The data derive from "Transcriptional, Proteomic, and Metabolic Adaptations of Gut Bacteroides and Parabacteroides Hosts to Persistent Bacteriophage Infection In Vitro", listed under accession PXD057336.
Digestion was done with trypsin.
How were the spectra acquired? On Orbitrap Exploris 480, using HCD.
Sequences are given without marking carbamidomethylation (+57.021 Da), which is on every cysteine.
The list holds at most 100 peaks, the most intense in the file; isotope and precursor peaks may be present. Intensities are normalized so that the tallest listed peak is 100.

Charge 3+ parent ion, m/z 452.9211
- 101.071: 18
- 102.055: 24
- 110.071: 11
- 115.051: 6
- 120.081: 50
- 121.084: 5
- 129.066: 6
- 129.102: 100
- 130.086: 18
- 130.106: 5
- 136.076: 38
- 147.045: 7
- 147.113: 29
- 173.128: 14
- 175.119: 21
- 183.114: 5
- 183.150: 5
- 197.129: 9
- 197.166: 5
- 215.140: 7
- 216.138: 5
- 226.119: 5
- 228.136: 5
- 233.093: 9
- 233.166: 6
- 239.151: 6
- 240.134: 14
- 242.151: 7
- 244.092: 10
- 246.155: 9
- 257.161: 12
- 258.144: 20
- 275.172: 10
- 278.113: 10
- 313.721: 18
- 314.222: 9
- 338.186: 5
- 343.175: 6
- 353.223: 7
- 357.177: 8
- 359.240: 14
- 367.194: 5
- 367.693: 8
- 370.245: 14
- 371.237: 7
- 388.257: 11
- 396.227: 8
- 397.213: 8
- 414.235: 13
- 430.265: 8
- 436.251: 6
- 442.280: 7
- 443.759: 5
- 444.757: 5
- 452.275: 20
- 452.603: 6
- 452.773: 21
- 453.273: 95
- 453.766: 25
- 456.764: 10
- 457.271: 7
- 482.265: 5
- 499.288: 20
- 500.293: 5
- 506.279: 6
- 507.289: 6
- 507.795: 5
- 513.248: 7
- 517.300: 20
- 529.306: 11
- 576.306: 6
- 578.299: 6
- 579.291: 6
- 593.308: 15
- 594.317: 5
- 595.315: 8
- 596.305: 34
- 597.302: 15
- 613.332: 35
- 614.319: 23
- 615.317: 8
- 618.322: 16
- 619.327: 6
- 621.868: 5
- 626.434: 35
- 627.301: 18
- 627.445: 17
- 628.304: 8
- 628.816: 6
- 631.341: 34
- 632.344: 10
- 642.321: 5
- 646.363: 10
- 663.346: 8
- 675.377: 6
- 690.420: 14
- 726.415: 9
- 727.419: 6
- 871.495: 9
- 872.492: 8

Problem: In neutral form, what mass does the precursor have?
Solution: From (m/z − 1.00728) × 3 we get 1355.741 Da.

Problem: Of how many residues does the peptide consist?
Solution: It has 11 residues.

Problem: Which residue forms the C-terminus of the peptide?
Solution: That is lysine (K).

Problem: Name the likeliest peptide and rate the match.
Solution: KQIENLNELQK
Probability correct: 99%

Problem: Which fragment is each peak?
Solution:
ion	m/z
y1+	147.113
y2+	275.172
y3+	388.257
y4+	517.300
y5+	631.341
b2+	257.161
b3+	370.245
b4+	499.288
b5+	613.332
b6+	726.415
y1-H2O+	129.102
y1-NH3+	130.086
y2-NH3+	258.144
y5-NH3+	614.319
b2-H2O+	239.151
b2-NH3+	240.134
b2-H2O++	120.081
b3-NH3+	353.223
b4-NH3+	482.265
b5-H2O+	595.315
b5-NH3+	596.305
int(IEN)	357.177
imm. Q	101.071
imm. E	102.055
y1-H2O+ M+1	130.106
b4+ M+1	500.293
y5-NH3+ M+1	615.317
y5+ M+1	632.344
b6+ M+1	727.419

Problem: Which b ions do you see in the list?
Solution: b2, b3, b4, b5 and b6.

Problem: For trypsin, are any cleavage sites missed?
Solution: The number of missed sites is 1: after K1.